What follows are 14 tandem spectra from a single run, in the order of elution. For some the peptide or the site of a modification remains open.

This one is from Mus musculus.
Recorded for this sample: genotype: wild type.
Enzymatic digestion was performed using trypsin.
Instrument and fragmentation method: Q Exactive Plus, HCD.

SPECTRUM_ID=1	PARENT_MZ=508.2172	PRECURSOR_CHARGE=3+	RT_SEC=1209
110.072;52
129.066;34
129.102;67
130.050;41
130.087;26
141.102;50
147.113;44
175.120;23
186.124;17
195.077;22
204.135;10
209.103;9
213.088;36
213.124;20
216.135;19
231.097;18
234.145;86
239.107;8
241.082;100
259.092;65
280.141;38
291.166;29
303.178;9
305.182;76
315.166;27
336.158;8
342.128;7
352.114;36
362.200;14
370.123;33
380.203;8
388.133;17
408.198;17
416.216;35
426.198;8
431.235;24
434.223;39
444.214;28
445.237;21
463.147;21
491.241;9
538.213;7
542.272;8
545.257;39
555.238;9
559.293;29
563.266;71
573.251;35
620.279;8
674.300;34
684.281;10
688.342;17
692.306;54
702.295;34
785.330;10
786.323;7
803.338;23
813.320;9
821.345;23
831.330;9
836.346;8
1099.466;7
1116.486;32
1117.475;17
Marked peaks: {"y(1)-H2O": 129.102, "y(1)-NH3": 130.087, "y(1)": 147.113, "b(1)": 186.124, "y(4)-NH3++": 209.103, "y(2)-H2O": 216.135, "internal EE-CO": 231.097, "y(2)": 234.145, "internal EE-H2O": 241.082, "internal EE": 259.092, "y(3)": 305.182, "b(2)": 315.166, "internal EEE-H2O": 370.123, "internal EEE": 388.133, "a(3)": 416.216, "b(3)-H2O": 426.198, "y(4)": 434.223, "b(3)": 444.214, "y(5)-H2O": 545.257, "b(4)-H2O": 555.238, "y(5)": 563.266, "b(4)": 573.251, "y(6)-H2O": 674.300, "b(5)-H2O": 684.281, "y(6)": 692.306, "b(5)": 702.295, "y(7)-H2O": 803.338, "b(6)-H2O": 813.320, "y(7)": 821.345, "b(6)": 831.330}
Possible sequences:
1) [Carbamidomethyl]-KEEEEEEEEASK [medium, 70%]
2) another sequence or form [very low, 30%]
Precursor neutral mass: 1521.630 Da

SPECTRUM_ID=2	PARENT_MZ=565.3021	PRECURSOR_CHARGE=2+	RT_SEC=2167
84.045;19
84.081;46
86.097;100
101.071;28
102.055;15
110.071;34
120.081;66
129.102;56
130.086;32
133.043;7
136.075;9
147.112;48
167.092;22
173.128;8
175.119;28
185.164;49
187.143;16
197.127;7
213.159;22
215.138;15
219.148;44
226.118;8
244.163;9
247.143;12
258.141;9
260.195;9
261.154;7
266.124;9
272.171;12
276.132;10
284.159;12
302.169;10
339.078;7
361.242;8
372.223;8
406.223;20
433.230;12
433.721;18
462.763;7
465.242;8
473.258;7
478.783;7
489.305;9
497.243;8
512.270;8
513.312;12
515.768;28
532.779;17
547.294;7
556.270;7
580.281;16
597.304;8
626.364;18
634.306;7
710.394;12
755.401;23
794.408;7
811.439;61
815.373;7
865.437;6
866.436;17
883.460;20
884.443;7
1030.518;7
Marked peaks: {"E-H2O immonium": 84.045, "K-NH3 immonium": 84.081, "L/I immonium": 86.097, "Q immonium": 101.071, "E immonium": 102.055, "H immonium": 110.071, "F immonium": 120.081, "y(1)-H2O": 129.102, "y(1)-NH3": 130.086, "y(1)": 147.112, "internal TL-CO": 187.143, "internal TL-H2O": 197.127, "internal TL": 215.138, "a(2)": 219.148, "b(2)": 247.143, "y(2)": 260.195, "internal HQ": 266.124, "internal FQ": 276.132, "y(3)": 361.242, "y(7)-H2O++": 433.230, "y(7)-NH3++": 433.721, "y(4)": 489.305, "y(8)++": 515.768, "y(5)": 626.364, "y(6)": 755.401, "y(7)-H2O": 865.437, "y(7)-NH3": 866.436, "y(7)": 883.460, "y(8)": 1030.518}
Possible sequences:
1) VFQEHQTLK [high, 99%]
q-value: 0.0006
Precursor neutral mass: 1128.590 Da

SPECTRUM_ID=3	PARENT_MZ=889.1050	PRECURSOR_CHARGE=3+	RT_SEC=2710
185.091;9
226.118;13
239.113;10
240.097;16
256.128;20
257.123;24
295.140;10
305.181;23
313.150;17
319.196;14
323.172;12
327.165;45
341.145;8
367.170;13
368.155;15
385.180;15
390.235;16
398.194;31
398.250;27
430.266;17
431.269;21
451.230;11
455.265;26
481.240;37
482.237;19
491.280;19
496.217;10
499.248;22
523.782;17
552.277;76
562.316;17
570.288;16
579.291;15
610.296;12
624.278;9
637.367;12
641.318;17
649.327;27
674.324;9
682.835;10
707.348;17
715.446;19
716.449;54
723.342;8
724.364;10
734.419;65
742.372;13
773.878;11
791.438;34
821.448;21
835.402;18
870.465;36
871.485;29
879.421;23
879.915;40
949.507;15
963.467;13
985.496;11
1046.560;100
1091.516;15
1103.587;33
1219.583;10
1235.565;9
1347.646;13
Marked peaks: none
Possible sequences: unidentified
Precursor neutral mass: 2664.293 Da

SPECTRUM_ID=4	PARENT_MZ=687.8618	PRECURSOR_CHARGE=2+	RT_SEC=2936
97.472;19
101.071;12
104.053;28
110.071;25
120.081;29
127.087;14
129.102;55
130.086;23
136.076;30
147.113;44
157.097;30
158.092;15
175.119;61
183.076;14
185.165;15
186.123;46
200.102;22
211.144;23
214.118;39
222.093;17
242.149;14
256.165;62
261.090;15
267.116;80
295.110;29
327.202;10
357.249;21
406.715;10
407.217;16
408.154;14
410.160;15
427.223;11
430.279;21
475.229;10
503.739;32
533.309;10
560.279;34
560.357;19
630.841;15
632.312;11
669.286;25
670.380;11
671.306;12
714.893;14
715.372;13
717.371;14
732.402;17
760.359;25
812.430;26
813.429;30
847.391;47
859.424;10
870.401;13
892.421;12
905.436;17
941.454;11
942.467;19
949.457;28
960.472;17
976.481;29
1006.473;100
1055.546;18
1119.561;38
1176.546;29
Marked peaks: {"a(2)": 129.102, "b(2)": 157.097, "y(1)-NH3": 158.092, "y(1)": 175.119, "b(3)": 256.165, "internal VLGG": 327.202, "y(8)++": 475.229, "y(9)++": 503.739, "y(10)++": 560.279, "y(4)": 560.357, "y(6)-NH3": 715.372, "y(6)": 732.402, "y(7)": 892.421, "y(8)": 949.457, "y(9)": 1006.473, "y(10)": 1119.561}
Possible sequences:
1) GVVLGGC[Carbamidomethyl]GDK[Carbamidomethyl]SIR [medium, 70%]
2) another sequence or form [very low, 30%]
Precursor neutral mass: 1373.709 Da

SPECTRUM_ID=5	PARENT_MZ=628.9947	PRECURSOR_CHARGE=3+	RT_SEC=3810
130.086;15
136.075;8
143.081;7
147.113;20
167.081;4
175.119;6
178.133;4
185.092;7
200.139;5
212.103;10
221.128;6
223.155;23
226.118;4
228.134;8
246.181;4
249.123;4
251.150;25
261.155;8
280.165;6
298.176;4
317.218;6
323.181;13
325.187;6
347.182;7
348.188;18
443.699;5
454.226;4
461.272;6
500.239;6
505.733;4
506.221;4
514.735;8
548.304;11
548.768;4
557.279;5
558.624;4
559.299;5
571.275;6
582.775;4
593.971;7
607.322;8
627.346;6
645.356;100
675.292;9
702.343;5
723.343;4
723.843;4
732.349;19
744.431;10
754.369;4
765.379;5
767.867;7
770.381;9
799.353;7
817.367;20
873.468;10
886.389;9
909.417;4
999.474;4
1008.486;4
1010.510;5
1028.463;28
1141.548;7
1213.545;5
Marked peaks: {"y(1)-NH3": 130.086, "b(2)": 143.081, "y(1)": 147.113, "internal PS-H2O": 167.081, "internal PS": 185.092, "internal NL-CO": 200.139, "b(3)-H2O": 212.103, "internal NL": 228.134, "y(2)": 261.155, "internal PSI-H2O": 280.165, "internal PSI": 298.176, "y(6)++": 323.181, "internal PNL": 325.187, "y(3)": 348.188, "y(4)": 461.272, "b(10)-H2O++": 505.733, "b(10)-NH3++": 506.221, "b(10)++": 514.735, "y(5)": 548.304, "b(11)++": 571.275, "y(6)-H2O": 627.346, "y(6)": 645.356, "b(7)": 702.343, "y(7)": 744.431, "b(8)-H2O": 799.353, "b(8)": 817.367, "b(10)": 1028.463, "b(11)": 1141.548}
Possible sequences:
1) AASGTK[Carbamidomethyl]EDPNLVPSISNK [low, 55%]
2) AASGTKE[Carbamidomethyl]DPNLVPSISNK [very low, 15%]
3) another sequence or form [very low, 30%]
Precursor neutral mass: 1883.962 Da

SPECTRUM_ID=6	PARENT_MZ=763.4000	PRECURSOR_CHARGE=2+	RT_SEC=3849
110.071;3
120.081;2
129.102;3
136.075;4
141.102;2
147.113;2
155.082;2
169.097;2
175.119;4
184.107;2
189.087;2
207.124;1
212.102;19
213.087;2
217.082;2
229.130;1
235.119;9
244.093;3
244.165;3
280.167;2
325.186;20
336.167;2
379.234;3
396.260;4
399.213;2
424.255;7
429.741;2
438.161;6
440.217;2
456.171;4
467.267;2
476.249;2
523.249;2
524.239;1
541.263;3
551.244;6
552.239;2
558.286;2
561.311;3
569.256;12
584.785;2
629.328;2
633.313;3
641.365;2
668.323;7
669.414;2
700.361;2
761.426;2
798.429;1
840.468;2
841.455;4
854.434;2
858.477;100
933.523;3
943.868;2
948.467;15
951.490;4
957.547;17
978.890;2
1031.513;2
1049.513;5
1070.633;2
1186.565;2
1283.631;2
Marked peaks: {"y(1)": 175.119, "internal PN-CO": 184.107, "internal PN": 212.102, "internal DP": 213.087, "a(2)": 217.082, "internal PNL": 325.186, "internal PNLV": 424.255, "y(7)++": 429.741, "b(4)-H2O": 438.161, "internal DPNL": 440.217, "b(4)": 456.171, "a(5)": 541.263, "b(5)-H2O": 551.244, "y(4)": 561.311, "b(5)": 569.256, "y(11)++": 641.365, "b(6)": 668.323, "y(6)": 761.426, "y(7)-H2O": 840.468, "y(7)-NH3": 841.455, "y(7)": 858.477, "b(9)-NH3": 948.467, "y(8)": 957.547, "y(9)": 1070.633}
Possible sequences:
1) EDPNLVPSISNK[Carbamidomethyl]R [medium, 70%]
2) another sequence or form [very low, 30%]
Precursor neutral mass: 1524.785 Da

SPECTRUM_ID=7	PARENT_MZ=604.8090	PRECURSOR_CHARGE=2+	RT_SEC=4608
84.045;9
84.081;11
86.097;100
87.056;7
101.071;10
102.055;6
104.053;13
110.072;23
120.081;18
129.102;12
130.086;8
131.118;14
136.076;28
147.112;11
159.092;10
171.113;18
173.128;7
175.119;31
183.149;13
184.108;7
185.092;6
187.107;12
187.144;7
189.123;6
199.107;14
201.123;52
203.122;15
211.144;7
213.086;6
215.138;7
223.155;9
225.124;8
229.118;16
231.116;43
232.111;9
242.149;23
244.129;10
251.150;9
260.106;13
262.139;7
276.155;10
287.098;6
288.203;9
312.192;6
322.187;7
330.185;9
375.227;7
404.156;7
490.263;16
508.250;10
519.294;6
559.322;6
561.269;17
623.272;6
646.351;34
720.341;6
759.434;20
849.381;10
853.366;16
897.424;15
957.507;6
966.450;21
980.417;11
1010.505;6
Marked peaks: {"L/I immonium": 86.097, "N immonium": 87.056, "M immonium": 104.053, "H immonium": 110.072, "a(2)": 171.113, "b(2)": 199.107, "y(2)-NH3": 229.118, "b(3)": 312.192, "y(5)": 561.269, "y(9)": 897.424, "y(10)": 1010.505}
Possible sequences:
1) TPIAAGHPSMNL [low, 50%]
2) another sequence or form [low, 50%]
Precursor neutral mass: 1207.603 Da

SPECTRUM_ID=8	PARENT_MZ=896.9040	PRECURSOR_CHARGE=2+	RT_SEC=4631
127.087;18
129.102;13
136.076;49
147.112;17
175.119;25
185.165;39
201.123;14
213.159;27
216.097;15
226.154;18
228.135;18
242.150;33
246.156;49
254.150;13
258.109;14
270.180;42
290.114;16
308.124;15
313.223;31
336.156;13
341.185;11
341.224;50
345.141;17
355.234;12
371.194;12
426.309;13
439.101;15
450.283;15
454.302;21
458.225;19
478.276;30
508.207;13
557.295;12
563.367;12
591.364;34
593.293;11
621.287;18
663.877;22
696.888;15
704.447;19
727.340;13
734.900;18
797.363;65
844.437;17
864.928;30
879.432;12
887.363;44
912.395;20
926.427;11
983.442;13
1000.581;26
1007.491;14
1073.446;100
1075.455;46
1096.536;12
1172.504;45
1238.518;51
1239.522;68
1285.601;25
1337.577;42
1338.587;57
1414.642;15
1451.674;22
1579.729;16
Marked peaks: {"y(1)-H2O": 129.102, "Y immonium": 136.076, "y(1)": 147.112, "internal SGA": 216.097, "internal GAE": 258.109, "b(3)-H2O": 290.114, "b(3)": 308.124, "internal SGAE": 345.141, "internal GAEL": 371.194, "b(5)": 508.207, "a(6)": 593.293, "b(6)": 621.287, "y(5)": 727.340, "y(6)": 887.363, "y(7)": 1073.446, "y(8)": 1172.504, "y(9)": 1285.601, "y(10)": 1414.642}
Possible sequences:
1) YSGAELVWC[Carbamidomethyl]QEEH[Carbamidomethyl]K [low, 60%]
2) YSGAELVWC[Carbamidomethyl]QEE[Carbamidomethyl]HK [very low, 10%]
3) YSGAELVWC[Carbamidomethyl]QE[Carbamidomethyl]EHK [very low, 5%]
4) another sequence or form [very low, 25%]
Precursor neutral mass: 1791.793 Da

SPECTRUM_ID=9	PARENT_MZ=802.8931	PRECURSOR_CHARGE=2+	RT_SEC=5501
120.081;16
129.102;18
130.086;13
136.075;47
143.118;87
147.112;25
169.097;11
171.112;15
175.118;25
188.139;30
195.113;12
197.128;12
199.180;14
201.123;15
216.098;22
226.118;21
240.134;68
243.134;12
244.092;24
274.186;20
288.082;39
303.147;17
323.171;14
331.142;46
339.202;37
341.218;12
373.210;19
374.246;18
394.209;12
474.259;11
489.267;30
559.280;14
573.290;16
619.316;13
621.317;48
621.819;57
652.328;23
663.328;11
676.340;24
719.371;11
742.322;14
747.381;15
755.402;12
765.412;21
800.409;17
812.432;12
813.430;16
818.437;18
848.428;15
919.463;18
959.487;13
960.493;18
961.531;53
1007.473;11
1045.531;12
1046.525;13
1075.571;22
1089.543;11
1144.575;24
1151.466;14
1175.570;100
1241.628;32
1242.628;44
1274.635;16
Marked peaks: {"y(1)-H2O": 129.102, "y(1)-NH3": 130.086, "a(1)": 143.118, "y(1)": 147.112, "b(1)": 171.112, "a(2)": 303.147, "b(2)": 331.142, "y(6)": 663.328, "y(9)": 1007.473, "y(11)": 1175.570, "y(12)": 1274.635}
Possible sequences:
1) [Carbamidomethyl]-LC[Carbamidomethyl]VPAMNVNDSVTK [low, 40%]
2) another sequence or form [low, 60%]
Precursor neutral mass: 1603.772 Da

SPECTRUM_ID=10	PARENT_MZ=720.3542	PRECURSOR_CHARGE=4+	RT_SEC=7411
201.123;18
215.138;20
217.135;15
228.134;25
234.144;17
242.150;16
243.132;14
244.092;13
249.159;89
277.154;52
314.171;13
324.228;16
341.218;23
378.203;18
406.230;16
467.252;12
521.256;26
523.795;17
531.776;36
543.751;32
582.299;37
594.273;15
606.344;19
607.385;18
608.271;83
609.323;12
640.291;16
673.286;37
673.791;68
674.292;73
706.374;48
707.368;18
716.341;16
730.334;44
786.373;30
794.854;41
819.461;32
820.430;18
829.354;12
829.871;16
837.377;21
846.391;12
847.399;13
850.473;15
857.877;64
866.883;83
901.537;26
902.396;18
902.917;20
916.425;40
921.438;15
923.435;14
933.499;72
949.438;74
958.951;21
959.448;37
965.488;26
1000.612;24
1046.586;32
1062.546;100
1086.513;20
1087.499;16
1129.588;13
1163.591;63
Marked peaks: {"y(2)": 234.144, "internal INL": 341.218, "y(4)": 406.230, "y(5)": 521.256, "b(9)++": 543.751, "b(10)++": 608.271, "b(6)": 673.286, "b(11)++": 673.791, "b(11)++ isotope": 674.292, "b(12)++": 730.334, "b(7)": 786.373, "b(13)++": 794.854, "b(15)-H2O++": 857.877, "b(15)++": 866.883, "b(16)++": 916.425, "a(8)": 921.438, "b(8)": 949.438, "y(17)++": 965.488}
Possible sequences:
1) TREGNDLYHEMIESGVINLK[Carboxymethyl]DATSK [medium, 75%]
2) another sequence or form [very low, 25%]
Precursor neutral mass: 2877.388 Da

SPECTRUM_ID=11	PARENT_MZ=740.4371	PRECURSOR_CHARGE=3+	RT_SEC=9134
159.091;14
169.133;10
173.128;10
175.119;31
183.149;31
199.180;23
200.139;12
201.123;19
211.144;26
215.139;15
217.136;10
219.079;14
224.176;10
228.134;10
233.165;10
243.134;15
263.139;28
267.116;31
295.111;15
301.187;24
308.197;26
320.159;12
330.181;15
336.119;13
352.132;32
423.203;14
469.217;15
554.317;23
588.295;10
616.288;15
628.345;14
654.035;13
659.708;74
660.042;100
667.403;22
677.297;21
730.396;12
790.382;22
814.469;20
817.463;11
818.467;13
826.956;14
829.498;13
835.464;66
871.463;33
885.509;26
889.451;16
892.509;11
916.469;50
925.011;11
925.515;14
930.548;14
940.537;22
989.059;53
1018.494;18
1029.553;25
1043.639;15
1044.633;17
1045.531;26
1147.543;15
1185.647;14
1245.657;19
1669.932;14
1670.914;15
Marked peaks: {"b(2)-H2O": 224.176, "internal LPP": 308.197, "y(4)": 554.317, "y(17)+++": 659.708, "y(17)+++ isotope": 660.042, "y(5)": 667.403, "y(12)++": 730.396, "y(6)": 814.469, "y(14)-NH3++": 826.956, "y(14)++": 835.464, "y(7)": 885.509, "y(16)++": 940.537, "y(17)++": 989.059, "b(10)-NH3": 1043.639, "b(10)-NH3 isotope": 1044.633, "y(8)": 1045.531, "y(10)": 1245.657, "y(14)": 1669.932}
Possible sequences:
1) KLPPLPLTLSLC[Carbamidomethyl]AFLNHRK at M+1 [high, 99%]
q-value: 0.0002
Precursor neutral mass: 2218.289 Da (M+1 peak)

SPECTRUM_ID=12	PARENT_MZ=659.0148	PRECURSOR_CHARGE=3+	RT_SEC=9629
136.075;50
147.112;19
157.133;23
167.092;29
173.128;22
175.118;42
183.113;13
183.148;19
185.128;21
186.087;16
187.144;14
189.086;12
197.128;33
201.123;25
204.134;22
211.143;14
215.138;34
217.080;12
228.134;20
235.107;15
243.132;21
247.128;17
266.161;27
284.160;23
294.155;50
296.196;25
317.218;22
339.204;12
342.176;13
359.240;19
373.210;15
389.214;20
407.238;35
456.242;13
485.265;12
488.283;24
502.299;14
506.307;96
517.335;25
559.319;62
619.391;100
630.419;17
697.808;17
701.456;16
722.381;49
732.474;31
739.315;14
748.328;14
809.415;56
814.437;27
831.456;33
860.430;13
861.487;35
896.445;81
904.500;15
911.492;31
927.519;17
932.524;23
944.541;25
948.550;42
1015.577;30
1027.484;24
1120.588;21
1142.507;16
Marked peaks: {"Y immonium": 136.075, "internal AL-CO": 157.133, "a(1)": 167.092, "y(1)": 175.118, "internal AL": 185.128, "internal LT-CO": 187.144, "internal TD-CO": 189.086, "internal LT-H2O": 197.128, "internal LT": 215.138, "internal TD": 217.080, "internal YA": 235.107, "a(2)": 266.161, "b(2)": 294.155, "y(3)": 359.240, "b(3)": 407.238, "y(4)": 488.283, "b(4)": 506.307, "y(5)": 559.319, "b(5)": 619.391, "y(6)": 722.381, "b(6)": 732.474, "y(7)": 809.415, "y(8)": 896.445, "b(8)": 948.550, "y(9)": 1027.484, "y(10)": 1142.507}
Possible sequences:
1) [Carbamidomethyl]-HVLVILTDMSSYAEALR [low, 45%]
2) H[Carbamidomethyl]VLVILTDMSSYAEALR [very low, 25%]
3) another sequence or form [very low, 30%]
Precursor neutral mass: 1974.023 Da

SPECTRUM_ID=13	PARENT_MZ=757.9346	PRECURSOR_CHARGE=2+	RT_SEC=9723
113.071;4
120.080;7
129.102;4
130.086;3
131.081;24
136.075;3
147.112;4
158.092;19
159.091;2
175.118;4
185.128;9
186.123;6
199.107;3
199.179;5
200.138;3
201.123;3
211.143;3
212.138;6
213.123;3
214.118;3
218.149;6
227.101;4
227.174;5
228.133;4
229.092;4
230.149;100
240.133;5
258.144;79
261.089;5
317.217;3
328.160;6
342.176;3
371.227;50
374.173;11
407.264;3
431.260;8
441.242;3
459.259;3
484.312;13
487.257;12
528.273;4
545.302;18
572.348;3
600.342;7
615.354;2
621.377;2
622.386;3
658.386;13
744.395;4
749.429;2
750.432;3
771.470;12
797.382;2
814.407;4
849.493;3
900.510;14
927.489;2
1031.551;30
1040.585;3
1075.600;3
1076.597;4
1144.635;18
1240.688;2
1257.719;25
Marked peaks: {"y(1)-H2O": 129.102, "y(1)-NH3": 130.086, "a(1)": 131.081, "y(1)": 147.112, "internal NV-CO": 186.123, "internal LI-CO": 199.179, "y(2)-H2O": 200.138, "y(2)-NH3": 201.123, "internal NV": 214.118, "y(2)": 218.149, "internal LI": 227.174, "internal IN": 228.133, "internal NN": 229.092, "a(2)": 230.149, "b(2)-H2O": 240.133, "b(2)": 258.144, "internal ME": 261.089, "y(3)": 317.217, "internal NNV": 328.160, "internal INN": 342.176, "b(3)": 371.227, "internal IME": 374.173, "y(4)": 431.260, "internal INNV": 441.242, "b(4)": 484.312, "internal LIME": 487.257, "y(5)-NH3": 528.273, "y(5)": 545.302, "b(5)": 615.354, "y(6)": 658.386, "b(6)": 744.395, "y(7)": 771.470, "y(8)": 900.510, "y(9)": 1031.551, "y(10)": 1144.635, "y(11)-NH3": 1240.688, "y(11)": 1257.719}
Possible sequences:
1) [Carbamidomethyl]-TVLIMELINNVAK [medium, 70%]
2) another sequence or form [very low, 30%]
Precursor neutral mass: 1513.855 Da

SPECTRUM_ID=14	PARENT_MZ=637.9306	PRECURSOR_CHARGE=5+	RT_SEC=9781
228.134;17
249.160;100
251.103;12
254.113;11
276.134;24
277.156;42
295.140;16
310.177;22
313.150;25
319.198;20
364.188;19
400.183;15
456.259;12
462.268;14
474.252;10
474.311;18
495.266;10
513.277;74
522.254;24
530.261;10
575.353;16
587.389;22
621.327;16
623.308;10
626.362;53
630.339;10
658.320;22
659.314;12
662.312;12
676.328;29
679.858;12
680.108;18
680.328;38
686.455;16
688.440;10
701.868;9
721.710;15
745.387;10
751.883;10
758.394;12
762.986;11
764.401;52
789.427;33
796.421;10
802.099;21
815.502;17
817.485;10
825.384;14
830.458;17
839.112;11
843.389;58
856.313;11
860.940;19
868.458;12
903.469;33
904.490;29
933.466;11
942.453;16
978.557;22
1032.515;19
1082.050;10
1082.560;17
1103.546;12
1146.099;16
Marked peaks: {"a(2)": 249.160, "internal GAF": 276.134, "b(2)": 277.156, "internal PSQ-H2O": 295.140, "internal PSQ": 313.150, "y(3)": 319.198, "b(3)": 364.188, "internal SPSQ": 400.183, "y(4)": 456.259, "y(5)-H2O": 495.266, "y(5)": 513.277, "b(5)-H2O": 530.261, "y(6)": 626.362, "b(6)-H2O": 658.320, "b(6)-NH3": 659.314, "b(6)": 676.328, "b(7)": 789.427, "y(8)": 903.469, "y(9)": 1032.515, "y(10)": 1103.546}
Possible sequences:
1) LYSPSQIGAFVLMKMK[Carboxymethyl]ETAENYLGHTAK [very low, 10%]
2) LYSPSQIGAFVLMK[Carboxymethyl]MKETAENYLGHTAK [very low, 10%]
3) another sequence or form [medium, 80%]
Precursor neutral mass: 3184.617 Da